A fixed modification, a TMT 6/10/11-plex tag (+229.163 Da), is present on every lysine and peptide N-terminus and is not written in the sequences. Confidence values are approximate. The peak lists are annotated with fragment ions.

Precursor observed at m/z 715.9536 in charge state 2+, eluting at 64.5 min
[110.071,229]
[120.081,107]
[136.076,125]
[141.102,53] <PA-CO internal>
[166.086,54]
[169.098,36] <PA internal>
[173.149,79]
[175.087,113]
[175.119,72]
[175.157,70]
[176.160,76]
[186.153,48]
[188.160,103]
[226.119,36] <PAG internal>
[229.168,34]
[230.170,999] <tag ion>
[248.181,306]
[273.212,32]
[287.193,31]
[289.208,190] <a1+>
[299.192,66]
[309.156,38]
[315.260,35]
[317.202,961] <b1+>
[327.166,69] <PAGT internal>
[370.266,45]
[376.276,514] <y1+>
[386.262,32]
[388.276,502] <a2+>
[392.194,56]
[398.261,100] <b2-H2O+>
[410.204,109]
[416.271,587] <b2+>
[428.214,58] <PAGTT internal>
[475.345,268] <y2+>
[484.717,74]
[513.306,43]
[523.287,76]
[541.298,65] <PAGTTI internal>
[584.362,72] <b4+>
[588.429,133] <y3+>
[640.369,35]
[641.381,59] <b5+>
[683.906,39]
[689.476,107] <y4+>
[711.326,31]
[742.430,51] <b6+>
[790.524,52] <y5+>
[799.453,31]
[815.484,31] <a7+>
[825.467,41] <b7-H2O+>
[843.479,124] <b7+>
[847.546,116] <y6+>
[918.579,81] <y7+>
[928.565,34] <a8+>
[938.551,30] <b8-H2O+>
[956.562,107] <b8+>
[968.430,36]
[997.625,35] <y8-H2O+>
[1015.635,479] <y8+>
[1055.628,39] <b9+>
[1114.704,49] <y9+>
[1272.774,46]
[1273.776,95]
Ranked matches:
1. SVPAGTTIVK (near certain)
Modifications: only the fixed ones
Chemical formula: C59[13C]8H117N13[15N]2O18
Theoretical neutral mass: 1429.8910 Da
Intensity explained: 72%
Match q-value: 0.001
From protein: Host cell factor 1 (HCFC1, P51610)
Species: Homo sapiens
Stretches of unproven order: none

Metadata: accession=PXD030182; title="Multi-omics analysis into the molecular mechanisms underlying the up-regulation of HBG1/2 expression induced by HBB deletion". Sample organism: Homo sapiens. The sample: strain: HUDEP2; material: cells; mixed conditions: wild type and HBB knockout. Digestion was done with trypsin. Peptides were fragmented with HCD and the spectra were recorded on LTQ Orbitrap.